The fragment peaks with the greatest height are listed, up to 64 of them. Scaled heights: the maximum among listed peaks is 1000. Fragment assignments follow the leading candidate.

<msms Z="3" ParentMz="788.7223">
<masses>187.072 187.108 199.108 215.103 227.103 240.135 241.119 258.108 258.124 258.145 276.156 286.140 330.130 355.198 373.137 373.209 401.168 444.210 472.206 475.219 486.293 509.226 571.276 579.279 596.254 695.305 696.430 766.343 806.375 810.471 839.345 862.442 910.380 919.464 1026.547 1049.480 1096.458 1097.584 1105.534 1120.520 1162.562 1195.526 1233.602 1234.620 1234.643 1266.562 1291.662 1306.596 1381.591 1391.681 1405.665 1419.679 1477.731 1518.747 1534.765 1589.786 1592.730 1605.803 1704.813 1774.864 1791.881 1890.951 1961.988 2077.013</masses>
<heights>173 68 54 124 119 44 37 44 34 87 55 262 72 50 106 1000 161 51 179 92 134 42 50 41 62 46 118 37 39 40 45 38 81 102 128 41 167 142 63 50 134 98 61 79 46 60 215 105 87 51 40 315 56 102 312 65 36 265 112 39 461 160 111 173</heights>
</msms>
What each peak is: 1534.77 = y13; 571.28 = b5
Leading candidate: VEINDTTGLFNEGLGMLQEQR
Certainty: tentative, 60%

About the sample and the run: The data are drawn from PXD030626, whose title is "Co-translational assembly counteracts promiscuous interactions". Organism(s): Saccharomyces cerevisiae. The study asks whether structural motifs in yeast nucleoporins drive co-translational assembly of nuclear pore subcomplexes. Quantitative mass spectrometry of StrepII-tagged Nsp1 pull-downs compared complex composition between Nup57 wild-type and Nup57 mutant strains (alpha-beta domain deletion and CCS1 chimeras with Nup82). Sample details: material: affinity pull-down eluate. Cleavage enzyme: trypsin. MS instrument: Orbitrap Fusion Lumos. The peak lists were processed by MaxQuant, which moves fragments of known charge to their 1+ m/z.